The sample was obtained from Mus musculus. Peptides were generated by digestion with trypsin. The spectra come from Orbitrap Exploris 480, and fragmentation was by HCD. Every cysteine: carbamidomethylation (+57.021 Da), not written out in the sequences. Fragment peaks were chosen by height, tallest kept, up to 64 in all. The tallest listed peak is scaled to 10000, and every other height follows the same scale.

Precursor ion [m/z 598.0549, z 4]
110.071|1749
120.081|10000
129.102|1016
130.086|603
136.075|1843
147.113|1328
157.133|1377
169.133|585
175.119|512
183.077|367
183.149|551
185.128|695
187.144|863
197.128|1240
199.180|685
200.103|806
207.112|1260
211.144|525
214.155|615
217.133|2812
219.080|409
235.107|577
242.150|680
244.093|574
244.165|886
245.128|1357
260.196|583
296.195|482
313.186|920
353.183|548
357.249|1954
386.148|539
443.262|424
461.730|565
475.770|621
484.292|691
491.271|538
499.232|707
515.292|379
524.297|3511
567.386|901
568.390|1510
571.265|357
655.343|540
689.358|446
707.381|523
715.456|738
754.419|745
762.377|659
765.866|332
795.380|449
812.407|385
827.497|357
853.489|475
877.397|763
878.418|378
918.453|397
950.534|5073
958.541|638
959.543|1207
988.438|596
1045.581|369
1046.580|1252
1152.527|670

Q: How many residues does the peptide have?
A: The peptide is 20 residues long.

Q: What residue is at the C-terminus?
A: Lysine (K).

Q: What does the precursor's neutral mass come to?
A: The neutral mass is 2388.190 Da, from (m/z − 1.00728) × 4.

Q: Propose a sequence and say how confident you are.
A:
1. LAQLQAAYHQLFQDYDSHIK	very strong

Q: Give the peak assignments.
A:
  147.113 y1
  260.196 y2
  484.292 y4
  762.377 y6
  877.397 y7
  1152.527 y9
  765.866 y12²⁺
  185.128 b2
  313.186 b3
  129.102 y1-H2O
  130.086 y1-NH3
  988.438 y8-NH3
  157.133 a2
  110.071 Imm-H
  120.081 Imm-F
  136.075 Imm-Y

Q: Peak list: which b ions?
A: b2 and b3.

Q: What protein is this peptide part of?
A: NF-kappa-B essential modulator (Ikbkg, O88522), residues 227 to 246.

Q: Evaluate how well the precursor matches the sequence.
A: Using the theoretical m/z of 598.0538, one obtains an error of +1.8 ppm.